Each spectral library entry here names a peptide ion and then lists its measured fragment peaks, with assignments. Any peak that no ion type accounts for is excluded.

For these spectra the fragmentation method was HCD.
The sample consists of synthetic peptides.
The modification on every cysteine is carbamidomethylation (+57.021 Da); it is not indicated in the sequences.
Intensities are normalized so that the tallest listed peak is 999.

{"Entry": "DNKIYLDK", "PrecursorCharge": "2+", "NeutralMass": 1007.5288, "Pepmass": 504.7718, "ions": [[129.102, 999, "y1-18"], [130.086, 329, "y1-17"], [136.076, 128, "immonium Y"], [147.113, 456, "y1"], [213.050, 77, "b2-17"], [230.077, 97, "b2"], [243.146, 65, "int NK"], [244.129, 116, "y2-18"], [245.112, 74, "y2-17"], [249.160, 221, "int IY-28"], [262.140, 728, "y2"], [277.155, 256, "int IY"], [340.161, 68, "b3-18"], [341.145, 187, "b3-17"], [356.228, 55, "int NKI"], [358.172, 102, "b3"], [375.224, 352, "y3"], [390.237, 96, "y6^2"], [392.181, 117, "int YLD"], [447.259, 91, "y7^2"], [453.245, 143, "b4-18"], [454.230, 176, "b4-17"], [471.256, 203, "b4"], [496.259, 65, "prec-17^2"], [538.287, 547, "y4"], [617.292, 57, "b5-17"], [633.361, 57, "y5-18"], [634.318, 81, "b5"], [651.372, 418, "y5"], [779.466, 146, "y6"]]}
ID confidence: 99%